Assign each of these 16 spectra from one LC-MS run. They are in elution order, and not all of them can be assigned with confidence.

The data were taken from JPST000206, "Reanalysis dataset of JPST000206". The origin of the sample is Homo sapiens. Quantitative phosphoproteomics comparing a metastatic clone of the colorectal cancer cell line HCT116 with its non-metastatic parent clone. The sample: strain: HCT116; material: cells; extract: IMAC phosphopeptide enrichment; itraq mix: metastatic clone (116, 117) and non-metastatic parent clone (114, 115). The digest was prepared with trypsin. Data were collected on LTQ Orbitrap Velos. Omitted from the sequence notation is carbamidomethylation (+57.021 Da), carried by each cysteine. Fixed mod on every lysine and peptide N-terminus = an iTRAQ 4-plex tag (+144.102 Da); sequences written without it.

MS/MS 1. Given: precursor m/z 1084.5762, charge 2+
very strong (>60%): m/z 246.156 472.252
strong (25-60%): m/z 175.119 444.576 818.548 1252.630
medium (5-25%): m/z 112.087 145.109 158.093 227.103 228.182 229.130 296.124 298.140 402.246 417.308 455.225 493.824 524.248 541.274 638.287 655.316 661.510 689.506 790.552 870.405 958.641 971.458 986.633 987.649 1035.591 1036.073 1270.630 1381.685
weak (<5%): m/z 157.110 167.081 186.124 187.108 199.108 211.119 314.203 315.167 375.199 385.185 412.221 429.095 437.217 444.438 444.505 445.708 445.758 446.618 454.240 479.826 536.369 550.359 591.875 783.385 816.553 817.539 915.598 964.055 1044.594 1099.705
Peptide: KKEPAITSQNS[Phospho]PEAR [firm]
Monoisotopic mass: 2167.1364 Da
Bond coverage: 9 of 14
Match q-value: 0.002
Order taken from the database: I6-S11
Fragment annotation:
175.119 → y1
246.156 → y2
375.199 → y3
472.252 → y4
417.308 → b1
689.506 → b2
818.548 → b3
915.598 → b4
986.633 → b5
157.110 → y1-H2O
158.093 → y1-NH3
229.130 → y2-NH3
454.240 → y4-H2O
455.225 → y4-NH3
541.274 → y5-H3PO4
655.316 → y6-H3PO4
870.405 → y8-H3PO4
971.458 → y9-H3PO4
1252.630 → y12-H3PO4
661.510 → a2
790.552 → a3
958.641 → a5
1035.591 → parent-H3PO4++
199.108 → int EP-CO
227.103 → int EP
298.140 → int EPA
402.246 → int KE
112.087 → imm(R-NH3)
145.109 → whole tag
987.649 → b5 isotope

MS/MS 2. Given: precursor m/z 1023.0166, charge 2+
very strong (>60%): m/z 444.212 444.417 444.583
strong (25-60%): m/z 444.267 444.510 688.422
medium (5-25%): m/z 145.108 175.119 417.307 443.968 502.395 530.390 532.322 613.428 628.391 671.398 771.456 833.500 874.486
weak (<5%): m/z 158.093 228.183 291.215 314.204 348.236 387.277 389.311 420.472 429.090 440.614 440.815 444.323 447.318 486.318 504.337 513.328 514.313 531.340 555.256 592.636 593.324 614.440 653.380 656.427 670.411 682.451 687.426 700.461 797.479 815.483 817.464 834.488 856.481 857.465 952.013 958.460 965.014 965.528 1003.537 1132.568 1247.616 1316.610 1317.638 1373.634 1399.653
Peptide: KLTS[Phospho]DEEGEPSGKR [fair]; else KLT[Phospho]SDEEGEPSGKR [speculative]
Fragment annotation (first sequence):
175.119 → y1
447.318 → y2
504.337 → y3
688.422 → y5
817.464 → y6
874.486 → y7
1003.537 → y8
1132.568 → y9
417.307 → b1
530.390 → b2
158.093 → y1-NH3
670.411 → y5-H2O
671.398 → y5-NH3
856.481 → y7-H2O
857.465 → y7-NH3
1316.610 → y11-H3PO4
613.428 → b3-H2O
700.461 → b4-H3PO4
815.483 → b5-H3PO4
389.311 → a1
502.395 → a2
514.313 → int PSGK
145.108 → whole tag
614.440 → b3-H2O isotope

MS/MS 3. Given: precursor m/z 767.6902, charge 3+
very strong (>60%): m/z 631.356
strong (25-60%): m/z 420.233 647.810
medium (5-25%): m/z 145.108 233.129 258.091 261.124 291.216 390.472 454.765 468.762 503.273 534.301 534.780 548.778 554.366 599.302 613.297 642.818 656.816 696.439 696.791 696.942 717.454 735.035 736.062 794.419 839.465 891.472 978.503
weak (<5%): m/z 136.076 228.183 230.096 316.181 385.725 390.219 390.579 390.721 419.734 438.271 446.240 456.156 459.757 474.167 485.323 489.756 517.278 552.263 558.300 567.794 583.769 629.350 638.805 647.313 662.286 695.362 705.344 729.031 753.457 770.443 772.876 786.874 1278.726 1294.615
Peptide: HKSES[Phospho]PCESPYPNEK [firm]
Monoisotopic mass: 2300.0510 Da
Bond coverage: 8 of 14
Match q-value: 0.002
Order taken from the database: H1-K2, S3-E4, S5-E8, N13-E14
Fragment annotation:
291.216 → y1
534.301 → y3
631.356 → y4
316.181 → y4++
794.419 → y5
891.472 → y6
446.240 → y6++
978.503 → y7
489.756 → y7++
554.366 → b2
770.443 → b4
385.725 → b4++
662.286 → b8++
517.278 → y3-NH3
839.465 → b5-H3PO4
420.233 → b5-H3PO4++
468.762 → b6-H3PO4++
548.778 → b7-H3PO4++
613.297 → b8-H3PO4++
656.816 → b9-H3PO4++
705.344 → b10-H3PO4++
786.874 → b11-H3PO4++
735.035 → parent-H3PO4+++
230.096 → int PC-CO
233.129 → int PY-CO
258.091 → int PC
261.124 → int PY
474.167 → int PCES
136.076 → imm(Y)
145.108 → whole tag

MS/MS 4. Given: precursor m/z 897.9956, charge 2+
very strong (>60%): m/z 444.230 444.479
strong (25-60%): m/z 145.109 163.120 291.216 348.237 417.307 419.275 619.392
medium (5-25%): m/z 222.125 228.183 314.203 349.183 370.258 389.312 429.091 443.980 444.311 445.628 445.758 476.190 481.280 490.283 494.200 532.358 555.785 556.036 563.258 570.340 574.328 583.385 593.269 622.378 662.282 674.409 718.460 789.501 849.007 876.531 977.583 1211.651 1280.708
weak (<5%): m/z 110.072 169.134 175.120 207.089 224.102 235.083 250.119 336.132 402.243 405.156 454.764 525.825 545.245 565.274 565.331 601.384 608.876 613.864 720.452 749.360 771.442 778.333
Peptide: KPS[Phospho]HTSAVSIAGK [firm]
Monoisotopic mass: 1793.9766 Da
Bond coverage: 10 of 12
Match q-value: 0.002
Order taken from the database: P2-H4
Fragment annotation:
291.216 → y1
348.237 → y2
419.275 → y3
532.358 → y4
619.392 → y5
718.460 → y6
789.501 → y7
876.531 → y8
977.583 → y9
417.307 → b1
601.384 → y5-H2O
1280.708 → y12-H3PO4
583.385 → b3-H3PO4
454.764 → b6-H3PO4++
490.283 → b7-H3PO4++
389.312 → a1
849.007 → parent-H3PO4++
110.072 → imm(H)
145.109 → whole tag

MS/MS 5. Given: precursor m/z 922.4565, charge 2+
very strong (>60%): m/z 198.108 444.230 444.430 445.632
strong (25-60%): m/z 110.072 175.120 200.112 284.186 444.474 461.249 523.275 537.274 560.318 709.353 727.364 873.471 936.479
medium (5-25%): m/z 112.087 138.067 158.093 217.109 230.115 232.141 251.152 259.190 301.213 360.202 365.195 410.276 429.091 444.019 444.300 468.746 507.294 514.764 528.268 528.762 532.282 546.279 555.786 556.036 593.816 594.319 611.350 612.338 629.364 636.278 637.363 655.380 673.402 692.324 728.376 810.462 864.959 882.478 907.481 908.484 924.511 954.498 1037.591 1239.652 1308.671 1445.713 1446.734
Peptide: RHS[Phospho]SDINHLVTQGR [good]; else RHSS[Phospho]DINHLVTQGR [speculative]
Monoisotopic mass: 1842.8972 Da
Bond coverage: 11 of 13
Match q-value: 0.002
Order taken from the database: H2-S3, S4-D5
Fragment annotation (first sequence):
175.120 → y1
232.141 → y2
360.202 → y3
461.249 → y4
560.318 → y5
673.402 → y6
810.462 → y7
924.511 → y8
1037.591 → y9
1239.652 → y11
301.213 → b1
158.093 → y1-NH3
907.481 → y8-NH3
1308.671 → y12-H3PO4
507.294 → b3-H3PO4
709.353 → b5-H3PO4
936.479 → b7-H3PO4
468.746 → b7-H3PO4++
537.274 → b8-H3PO4++
593.816 → b9-H3PO4++
410.276 → a2
873.471 → parent-H3PO4++
230.115 → int TQ
251.152 → int HL
365.195 → int INH
110.072 → imm(H)
112.087 → imm(R-NH3)
594.319 → b9-H3PO4++ isotope
908.484 → y8-NH3 isotope

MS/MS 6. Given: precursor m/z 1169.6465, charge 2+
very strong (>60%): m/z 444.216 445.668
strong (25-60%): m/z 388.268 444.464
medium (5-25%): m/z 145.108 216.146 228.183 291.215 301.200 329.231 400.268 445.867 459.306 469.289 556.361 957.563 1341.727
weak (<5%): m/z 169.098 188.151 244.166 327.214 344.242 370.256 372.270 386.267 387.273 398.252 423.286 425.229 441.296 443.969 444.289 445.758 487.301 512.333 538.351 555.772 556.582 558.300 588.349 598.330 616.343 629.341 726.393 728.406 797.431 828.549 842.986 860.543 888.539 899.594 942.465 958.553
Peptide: ALASEKS[Phospho]PTADAKPAPK [fair]; else ALASEKSPT[Phospho]ADAKPAPK [speculative]
Fragment annotation (first sequence):
291.215 → y1
388.268 → y2
459.306 → y3
556.361 → y4
828.549 → y5
899.594 → y6
216.146 → b1
329.231 → b2
400.268 → b3
487.301 → b4
616.343 → b5
888.539 → b6
370.256 → y2-H2O
441.296 → y3-H2O
538.351 → y4-H2O
469.289 → b4-H2O
598.330 → b5-H2O
957.563 → b7-H3PO4
1341.727 → b11-H3PO4
842.986 → b13-H3PO4++
188.151 → a1
372.270 → a3
588.349 → a5
860.543 → a6
512.333 → int AKPA
728.406 → int PTADAK
145.108 → whole tag
958.553 → b7-H3PO4 isotope

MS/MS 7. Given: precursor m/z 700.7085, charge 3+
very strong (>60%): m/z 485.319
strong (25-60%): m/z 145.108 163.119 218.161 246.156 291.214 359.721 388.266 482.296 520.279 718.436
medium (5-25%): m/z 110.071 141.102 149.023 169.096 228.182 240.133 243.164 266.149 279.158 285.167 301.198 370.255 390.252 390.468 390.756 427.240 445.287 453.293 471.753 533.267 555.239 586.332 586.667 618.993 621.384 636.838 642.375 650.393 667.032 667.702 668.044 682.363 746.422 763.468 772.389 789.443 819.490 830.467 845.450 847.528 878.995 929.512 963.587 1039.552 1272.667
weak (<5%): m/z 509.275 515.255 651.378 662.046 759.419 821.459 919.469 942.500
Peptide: TPPAPKT[Phospho]PPSSGEPPK [firm]
Monoisotopic mass: 2099.1029 Da
Bond coverage: 7 of 15
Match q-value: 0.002
Order taken from the database: P2-T7, S10-E13
Fragment annotation:
291.214 → y1
388.266 → y2
485.319 → y3
243.164 → y3++
845.450 → y7
942.500 → y8
471.753 → y8++
1039.552 → y9
520.279 → y9++
618.993 → y15+++
246.156 → b1
370.255 → y2-H2O
746.422 → y12-H3PO4++
830.467 → y14-H3PO4++
878.995 → y15-H3PO4++
919.469 → y15-NH3++
963.587 → b7-H3PO4
482.296 → b7-H3PO4++
218.161 → a1
668.044 → parent-H3PO4+++
141.102 → int PA-CO
169.096 → int PA
266.149 → int PPA
555.239 → int PPSSGE
145.108 → whole tag

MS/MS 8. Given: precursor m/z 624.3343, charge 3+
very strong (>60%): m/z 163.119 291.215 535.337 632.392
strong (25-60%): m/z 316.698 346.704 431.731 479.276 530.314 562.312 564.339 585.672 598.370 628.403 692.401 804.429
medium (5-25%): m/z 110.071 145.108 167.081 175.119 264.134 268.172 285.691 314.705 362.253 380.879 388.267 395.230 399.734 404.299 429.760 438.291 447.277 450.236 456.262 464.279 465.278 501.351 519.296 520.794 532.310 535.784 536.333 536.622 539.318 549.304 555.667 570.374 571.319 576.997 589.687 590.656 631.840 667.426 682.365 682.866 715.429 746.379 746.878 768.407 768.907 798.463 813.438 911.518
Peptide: M[Oxidation]KQPPATT[Phospho]PPFK [fair]; else M[Oxidation]KQPPAT[Phospho]TPPFK [speculative]
Fragment annotation (first sequence):
291.215 → y1
535.337 → y3
268.172 → y3++
632.392 → y4
316.698 → y4++
564.339 → b2
692.401 → b3
346.704 → b3++
395.230 → b4++
479.276 → b6++
715.429 → y5-H3PO4
628.403 → b3-CH4SO
520.794 → b7-H2O++
571.319 → b8-H3PO4++
145.108 → whole tag
536.333 → y3 isotope

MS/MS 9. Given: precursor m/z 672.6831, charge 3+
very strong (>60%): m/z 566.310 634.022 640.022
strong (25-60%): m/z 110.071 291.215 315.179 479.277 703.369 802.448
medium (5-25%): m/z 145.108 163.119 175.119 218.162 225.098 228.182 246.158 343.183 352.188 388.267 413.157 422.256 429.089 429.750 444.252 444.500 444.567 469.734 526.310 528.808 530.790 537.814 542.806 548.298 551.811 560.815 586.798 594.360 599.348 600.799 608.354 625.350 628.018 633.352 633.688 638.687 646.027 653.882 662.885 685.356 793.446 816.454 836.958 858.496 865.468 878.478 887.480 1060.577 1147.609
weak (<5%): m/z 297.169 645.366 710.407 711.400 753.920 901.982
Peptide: TS[Phospho]PSKSPFLHSGMK [firm]
Monoisotopic mass: 2015.0277 Da
Bond coverage: 12 of 13
Order taken from the database: P7-F8
Fragment annotation:
291.215 → y1
422.256 → y2
479.277 → y3
566.310 → y4
703.369 → y5
352.188 → y5++
816.454 → y6
1060.577 → y8
530.790 → y8++
1147.609 → y9
710.407 → y10++
753.920 → y11++
802.448 → y12++
246.158 → b1
413.157 → b2
600.799 → b8++
548.298 → y4-H2O
685.356 → y5-H2O
343.183 → y5-H2O++
793.446 → y12-H2O++
836.958 → y13-H3PO4++
315.179 → b2-H3PO4
858.496 → b6-H3PO4
429.750 → b6-H3PO4++
469.734 → b6-H2O++
551.811 → b8-H3PO4++
608.354 → b9-H3PO4++
218.162 → a1
640.022 → parent-H3PO4+++
225.098 → int HS
110.071 → imm(H)
145.108 → whole tag

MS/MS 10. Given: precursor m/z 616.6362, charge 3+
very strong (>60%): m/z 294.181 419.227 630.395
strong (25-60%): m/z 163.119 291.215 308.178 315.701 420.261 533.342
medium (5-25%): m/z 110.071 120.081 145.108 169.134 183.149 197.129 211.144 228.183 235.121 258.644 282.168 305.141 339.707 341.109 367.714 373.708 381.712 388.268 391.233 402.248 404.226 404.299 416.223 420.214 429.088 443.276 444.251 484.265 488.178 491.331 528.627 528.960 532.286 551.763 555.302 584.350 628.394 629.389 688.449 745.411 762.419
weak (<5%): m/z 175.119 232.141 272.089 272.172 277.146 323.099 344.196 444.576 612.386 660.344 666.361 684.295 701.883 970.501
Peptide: HHPVFS[Phospho]SSDPLEK [fair]; else HHPVFSS[Phospho]SDPLEK [speculative]; else HHPVFSSS[Phospho]DPLEK [speculative]
Fragment annotation (first sequence):
291.215 → y1
420.261 → y2
533.342 → y3
630.395 → y4
315.701 → y4++
282.168 → b1
419.227 → b2
258.644 → b3++
308.178 → b4++
762.419 → b5
381.712 → b5++
402.248 → y2-H2O
612.386 → y4-H2O
416.223 → b6-H3PO4++
391.233 → a2
169.134 → int PV-CO
183.149 → int PL-CO
197.129 → int PV
211.144 → int PL
235.121 → int HP
344.196 → int PVF
110.071 → imm(H)
120.081 → imm(F)
145.108 → whole tag

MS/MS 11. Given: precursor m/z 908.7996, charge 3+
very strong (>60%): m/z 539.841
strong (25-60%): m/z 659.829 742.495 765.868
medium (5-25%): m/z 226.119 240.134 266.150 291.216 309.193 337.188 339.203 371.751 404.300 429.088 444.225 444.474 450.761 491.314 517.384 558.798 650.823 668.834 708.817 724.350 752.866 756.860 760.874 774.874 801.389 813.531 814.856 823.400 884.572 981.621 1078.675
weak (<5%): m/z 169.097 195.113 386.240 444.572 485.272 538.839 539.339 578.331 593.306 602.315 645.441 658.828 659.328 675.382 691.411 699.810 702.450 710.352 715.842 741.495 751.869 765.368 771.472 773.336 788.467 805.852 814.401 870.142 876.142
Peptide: KRES[Phospho]ESESDETPPAAPQLIK [firm]
Monoisotopic mass: 2723.3744 Da
Bond coverage: 12 of 19
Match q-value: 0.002
Order taken from the database: K1-E3, S4-D9
Fragment annotation:
291.216 → y1
404.300 → y2
517.384 → y3
645.441 → y4
742.495 → y5
371.751 → y5++
813.531 → y6
884.572 → y7
981.621 → y8
491.314 → y8++
1078.675 → y9
539.841 → y9++
702.450 → b3
708.817 → b9++
773.336 → b10++
771.472 → b4-H3PO4
386.240 → b4-H3PO4++
450.761 → b5-H3PO4++
558.798 → b7-H3PO4++
602.315 → b8-H3PO4++
659.829 → b9-H3PO4++
699.810 → b9-H2O++
724.350 → b10-H3PO4++
774.874 → b11-H3PO4++
814.856 → b11-H2O++
823.400 → b12-H3PO4++
876.142 → parent-H3PO4+++
169.097 → int PA
195.113 → int PP
226.119 → int PQ
240.134 → int PAA
266.150 → int PPA
337.188 → int PPAA
339.203 → int PQL
578.331 → int PAAPQL

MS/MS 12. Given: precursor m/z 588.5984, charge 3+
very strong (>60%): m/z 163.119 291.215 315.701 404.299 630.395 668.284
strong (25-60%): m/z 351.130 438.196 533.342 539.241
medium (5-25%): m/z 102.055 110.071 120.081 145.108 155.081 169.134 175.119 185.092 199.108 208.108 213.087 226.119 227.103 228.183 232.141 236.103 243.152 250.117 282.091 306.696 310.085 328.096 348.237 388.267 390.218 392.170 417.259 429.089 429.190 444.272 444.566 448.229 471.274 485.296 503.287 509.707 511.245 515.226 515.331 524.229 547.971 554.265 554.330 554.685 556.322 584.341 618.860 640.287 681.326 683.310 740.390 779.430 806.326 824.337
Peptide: SCFESS[Phospho]PDPELK [good]; else SCFES[Phospho]SPDPELK [speculative]
Monoisotopic mass: 1762.7729 Da
Bond coverage: 8 of 11
Order taken from the database: S5-D8
Fragment annotation (first sequence):
291.215 → y1
404.299 → y2
533.342 → y3
630.395 → y4
315.701 → y4++
232.141 → b1
392.170 → b2
539.241 → b3
668.284 → b4
515.331 → y3-H2O
306.696 → y4-H2O++
824.337 → b6-H3PO4
511.245 → a3
640.287 → a4
185.092 → int PD-CO
199.108 → int PE-CO
213.087 → int PD
227.103 → int PE
102.055 → imm(E)
120.081 → imm(F)
145.108 → whole tag

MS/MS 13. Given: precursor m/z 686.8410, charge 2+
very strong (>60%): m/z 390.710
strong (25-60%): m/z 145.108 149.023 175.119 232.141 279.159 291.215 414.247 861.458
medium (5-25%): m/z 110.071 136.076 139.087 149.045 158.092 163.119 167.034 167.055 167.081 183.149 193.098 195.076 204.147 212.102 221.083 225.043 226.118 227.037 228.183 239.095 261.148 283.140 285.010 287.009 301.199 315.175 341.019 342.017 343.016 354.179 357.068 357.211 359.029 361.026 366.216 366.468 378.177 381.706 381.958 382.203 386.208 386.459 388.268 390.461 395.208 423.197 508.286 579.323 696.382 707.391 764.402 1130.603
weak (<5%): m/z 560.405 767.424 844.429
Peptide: SLS[Phospho]PGGAALGYR [firm]
Monoisotopic mass: 1371.6670 Da
Bond coverage: 8 of 11
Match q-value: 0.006
Order taken from the database: L2-S3, G6-A7, G10-Y11
Fragment annotation:
175.119 → y1
395.208 → y3
508.286 → y4
579.323 → y5
707.391 → y7
764.402 → y8
861.458 → y9
232.141 → b1
158.092 → y1-NH3
378.177 → y3-NH3
844.429 → y9-NH3
414.247 → b3-H3PO4
696.382 → b7-H3PO4
767.424 → b8-H3PO4
204.147 → a1
212.102 → int PGG
283.140 → int PGGA
354.179 → int PGGAA
136.076 → imm(Y)
145.108 → whole tag

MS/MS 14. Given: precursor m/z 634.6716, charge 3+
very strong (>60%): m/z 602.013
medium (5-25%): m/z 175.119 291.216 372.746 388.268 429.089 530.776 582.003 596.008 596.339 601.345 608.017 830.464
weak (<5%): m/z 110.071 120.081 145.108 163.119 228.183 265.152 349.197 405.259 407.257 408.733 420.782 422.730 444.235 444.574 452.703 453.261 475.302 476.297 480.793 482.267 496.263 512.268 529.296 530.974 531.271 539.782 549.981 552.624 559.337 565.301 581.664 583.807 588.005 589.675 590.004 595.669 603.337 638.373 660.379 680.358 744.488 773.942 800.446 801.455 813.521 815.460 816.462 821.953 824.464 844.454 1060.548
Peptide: NNRPAFFS[Phospho]PSLKR [firm]
Monoisotopic mass: 1900.9917 Da
Bond coverage: 6 of 12
Order taken from the database: N1-R3, P4-A5, P9-K12
Fragment annotation:
175.119 → y1
744.488 → y5
372.746 → y5++
529.296 → b3
265.152 → b3++
349.197 → b5++
844.454 → b6
422.730 → b6++
496.263 → b7++
407.257 → y6-H3PO4++
480.793 → y7-H3PO4++
638.373 → y10-H3PO4++
512.268 → b3-NH3
680.358 → b5-NH3
1060.548 → b8-H3PO4
530.776 → b8-H3PO4++
815.460 → b12-H3PO4++
816.462 → a6
602.013 → parent-H3PO4+++
120.081 → imm(F)
145.108 → whole tag
531.271 → b8-H3PO4++ isotope

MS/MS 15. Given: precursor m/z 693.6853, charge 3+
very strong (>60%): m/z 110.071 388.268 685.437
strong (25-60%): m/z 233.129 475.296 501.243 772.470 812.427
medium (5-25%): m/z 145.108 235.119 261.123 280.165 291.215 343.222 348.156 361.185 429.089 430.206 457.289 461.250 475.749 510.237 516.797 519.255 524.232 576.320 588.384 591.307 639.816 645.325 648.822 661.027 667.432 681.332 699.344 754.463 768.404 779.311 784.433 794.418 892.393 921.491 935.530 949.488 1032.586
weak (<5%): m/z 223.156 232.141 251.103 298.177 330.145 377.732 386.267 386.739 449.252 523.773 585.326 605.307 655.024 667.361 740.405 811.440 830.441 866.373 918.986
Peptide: SES[Phospho]APTLHPYSPLSPK [good]; else SESAPT[Phospho]LHPYSPLSPK [speculative]
Monoisotopic mass: 2078.0329 Da
Bond coverage: 11 of 15
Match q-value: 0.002
Order taken from the database: S3-L7
Fragment annotation (first sequence):
291.215 → y1
388.268 → y2
475.296 → y3
588.384 → y4
685.437 → y5
343.222 → y5++
772.470 → y6
386.739 → y6++
935.530 → y7
1032.586 → y8
516.797 → y8++
585.326 → y9++
232.141 → b1
361.185 → b2
524.232 → b8++
457.289 → y3-H2O
667.432 → y5-H2O
754.463 → y6-H2O
377.732 → y6-H2O++
576.320 → y9-H2O++
430.206 → b3-H3PO4
501.243 → b4-H3PO4
699.344 → b6-H3PO4
779.311 → b6-H2O
812.427 → b7-H3PO4
892.393 → b7-H2O
949.488 → b8-H3PO4
523.773 → b9-H3PO4++
605.307 → b10-H3PO4++
648.822 → b11-H3PO4++
661.027 → parent-H3PO4+++
233.129 → int PY-CO
235.119 → int HP
251.103 → int YS
261.123 → int PY
280.165 → int SPL-H2O
298.177 → int SPL
330.145 → int PYS-H2O
348.156 → int PYS
449.252 → int PTLH
645.325 → int PYSPLS
110.071 → imm(H)
145.108 → whole tag

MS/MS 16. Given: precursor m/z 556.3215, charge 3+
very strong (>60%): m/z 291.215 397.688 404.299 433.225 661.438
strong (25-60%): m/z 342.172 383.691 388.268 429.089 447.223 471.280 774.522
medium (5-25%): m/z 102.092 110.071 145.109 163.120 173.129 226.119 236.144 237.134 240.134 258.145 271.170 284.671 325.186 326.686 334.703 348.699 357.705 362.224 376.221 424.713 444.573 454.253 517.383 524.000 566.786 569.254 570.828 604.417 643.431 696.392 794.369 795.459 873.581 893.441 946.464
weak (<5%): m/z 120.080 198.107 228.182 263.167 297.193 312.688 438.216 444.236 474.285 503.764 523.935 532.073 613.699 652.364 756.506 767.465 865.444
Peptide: RTS[Phospho]PQVLGSILK [good]; else RT[Phospho]SPQVLGSILK [speculative]
Monoisotopic mass: 1665.9422 Da
Bond coverage: 8 of 11
Order taken from the database: R1-S3, P4-Q5
Fragment annotation (first sequence):
291.215 → y1
404.299 → y2
517.383 → y3
604.417 → y4
661.438 → y5
774.522 → y6
569.254 → b3
794.369 → b5
397.688 → b5++
893.441 → b6
447.223 → b6++
503.764 → b7++
643.431 → y5-H2O
756.506 → y6-H2O
471.280 → b3-H3PO4
236.144 → b3-H3PO4++
284.671 → b4-H3PO4++
696.392 → b5-H3PO4
348.699 → b5-H3PO4++
795.459 → b6-H3PO4
438.216 → b6-H2O++
566.786 → b9-H2O++
865.444 → a6
226.119 → int PQ
240.134 → int LGS-H2O
258.145 → int LGS
325.186 → int PQV
145.109 → whole tag